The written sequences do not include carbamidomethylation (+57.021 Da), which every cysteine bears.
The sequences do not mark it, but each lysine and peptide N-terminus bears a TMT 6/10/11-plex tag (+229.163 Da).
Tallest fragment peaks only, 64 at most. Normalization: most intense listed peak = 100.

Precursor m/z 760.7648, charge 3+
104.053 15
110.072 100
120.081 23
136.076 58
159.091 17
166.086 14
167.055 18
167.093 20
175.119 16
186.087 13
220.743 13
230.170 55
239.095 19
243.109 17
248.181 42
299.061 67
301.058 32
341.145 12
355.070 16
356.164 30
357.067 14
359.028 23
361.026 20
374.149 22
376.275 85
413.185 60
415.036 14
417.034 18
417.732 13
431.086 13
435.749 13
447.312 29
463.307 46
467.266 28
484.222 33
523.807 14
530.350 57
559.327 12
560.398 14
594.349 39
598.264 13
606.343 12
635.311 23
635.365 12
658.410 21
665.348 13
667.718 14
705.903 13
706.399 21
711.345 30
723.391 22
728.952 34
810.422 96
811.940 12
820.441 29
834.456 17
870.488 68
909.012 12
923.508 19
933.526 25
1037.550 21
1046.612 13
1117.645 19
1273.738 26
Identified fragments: 376.275 [y1]; 530.350 [y3]; 658.410 [y4]; 870.488 [y6]; 435.749 [y6++]; 635.365 [b3]; 834.456 [b5]; 933.526 [b6]; 1046.612 [b7]; 1117.645 [b8]; 1273.738 [b10]; 705.903 [b11++]; 811.940 [b13++]; 341.145 [int(PDQ)]; 110.072 [immonium H]; 136.076 [immonium Y]; 230.170 [whole tag]; 706.399 [b11++ M+1]
Best hit: YELQAVLAVGHPDQPGK, confident, 98%
Modified residues: only the fixed ones
Molecular formula: C98[13C]8H168N24[15N]2O29
Calculated mass: 2279.2680 Da
Error: +2.0 ppm
Backbone bonds with an ion: 10 of 16
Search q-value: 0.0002
Neutral mass: 2279.273 Da
Residues the ladder does not order: Y1-L3, Q4-A5, V9-G10, P12-D13, P15-G16

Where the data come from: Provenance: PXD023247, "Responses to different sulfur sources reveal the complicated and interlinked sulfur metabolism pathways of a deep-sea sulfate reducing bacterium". Source organism: Oceanidesulfovibrio marinus. The sample: run type: fraction series; strain: CS1; material: cells. Proteins were digested with trypsin. Fragment spectra were generated by HCD and measured on Q Exactive Plus.